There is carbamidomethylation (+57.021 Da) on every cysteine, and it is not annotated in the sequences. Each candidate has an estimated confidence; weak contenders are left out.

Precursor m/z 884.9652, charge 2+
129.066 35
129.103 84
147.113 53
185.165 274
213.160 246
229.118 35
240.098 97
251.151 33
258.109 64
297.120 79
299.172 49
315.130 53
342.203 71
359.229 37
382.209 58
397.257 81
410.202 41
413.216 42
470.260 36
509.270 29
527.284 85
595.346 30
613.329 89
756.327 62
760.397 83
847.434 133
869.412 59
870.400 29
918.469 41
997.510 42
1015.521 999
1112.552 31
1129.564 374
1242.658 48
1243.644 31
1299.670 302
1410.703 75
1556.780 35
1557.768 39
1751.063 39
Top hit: LVEQGLNPASFSEHLK
Posterior probability: 99%
Modifications: none
Precursor error: +0.2 ppm
Cleavages seen: 13 of 15
Protein: Aspartate--tRNA(Asp) ligase (aspS1, A0A060HLS2)
Measured neutral mass: 1767.916 Da
Order taken from the database: L1-V2, H14-L15
Peak labels:
129.103,y_1-H2O
147.113,y_1
185.165,a_2
213.160,b_2
229.118,VE internal
240.098,EQ-H2O internal
251.151,HL internal
258.109,EQ internal
297.120,EQG-H2O internal
299.172,QGL internal
315.130,EQG internal
342.203,b_3
382.209,GLNP internal
397.257,y_3
413.216,QGLN internal
470.260,b_4
509.270,b_5-H2O
527.284,b_5
613.329,y_5
760.397,y_6
847.434,y_7
918.469,y_8
997.510,y_9-H2O
1015.521,y_9
1129.564,y_10
1242.658,y_11
1243.644,b_12
1299.670,y_12
1410.703,y_13-NH3
1556.780,y_14

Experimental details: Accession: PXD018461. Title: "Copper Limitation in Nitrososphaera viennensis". The sample was sourced from Nitrososphaera viennensis EN76. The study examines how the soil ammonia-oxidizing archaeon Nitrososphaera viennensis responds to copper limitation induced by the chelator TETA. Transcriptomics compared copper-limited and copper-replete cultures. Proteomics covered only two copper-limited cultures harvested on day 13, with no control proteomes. The proteins had been digested by trypsin. Spectra were acquired on Q Exactive Plus. Fragments with a clear isotope pattern were recalculated as singly charged ions.